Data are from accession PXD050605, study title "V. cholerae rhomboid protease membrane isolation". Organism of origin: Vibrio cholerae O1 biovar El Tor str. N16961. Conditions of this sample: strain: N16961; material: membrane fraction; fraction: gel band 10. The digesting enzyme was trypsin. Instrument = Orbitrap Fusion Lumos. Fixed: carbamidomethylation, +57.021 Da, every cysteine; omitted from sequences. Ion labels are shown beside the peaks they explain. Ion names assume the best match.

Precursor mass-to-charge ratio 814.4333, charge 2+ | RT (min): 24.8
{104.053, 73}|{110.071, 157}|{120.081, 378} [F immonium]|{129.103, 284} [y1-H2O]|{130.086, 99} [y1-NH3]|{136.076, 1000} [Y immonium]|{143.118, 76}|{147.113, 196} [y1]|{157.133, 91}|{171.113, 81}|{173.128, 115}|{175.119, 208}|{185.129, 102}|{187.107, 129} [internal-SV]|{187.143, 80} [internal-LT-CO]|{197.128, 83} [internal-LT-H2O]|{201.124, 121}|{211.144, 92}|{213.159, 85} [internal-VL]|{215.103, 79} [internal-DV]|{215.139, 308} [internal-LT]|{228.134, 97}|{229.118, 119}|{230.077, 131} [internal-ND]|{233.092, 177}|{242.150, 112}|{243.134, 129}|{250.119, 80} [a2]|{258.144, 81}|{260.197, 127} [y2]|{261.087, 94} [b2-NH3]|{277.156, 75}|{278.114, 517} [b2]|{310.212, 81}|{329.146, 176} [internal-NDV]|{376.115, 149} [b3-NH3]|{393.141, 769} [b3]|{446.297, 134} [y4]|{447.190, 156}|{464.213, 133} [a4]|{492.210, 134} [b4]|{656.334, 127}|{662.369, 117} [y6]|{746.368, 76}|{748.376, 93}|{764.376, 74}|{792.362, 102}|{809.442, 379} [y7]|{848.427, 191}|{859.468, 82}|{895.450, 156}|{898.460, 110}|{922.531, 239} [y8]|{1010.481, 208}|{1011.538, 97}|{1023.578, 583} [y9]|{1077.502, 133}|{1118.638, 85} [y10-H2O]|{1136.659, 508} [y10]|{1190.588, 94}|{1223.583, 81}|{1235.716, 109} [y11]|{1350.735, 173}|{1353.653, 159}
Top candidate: YNDVLTLFTDSVLK, confident
Mods: none
Molecular formula: C75H118N16O24
Mass error: +1.0 ppm
Backbone bonds with an ion: 10 of 13
Protein match: Transcriptional regulator, TetR family (VC_1741, Q9KRA1)
Position in protein: 148-161
Species: Vibrio cholerae
Neutral mass: 1626.852 Da
Stretches of unproven order: Y1-N2, T9-D10, S11-V12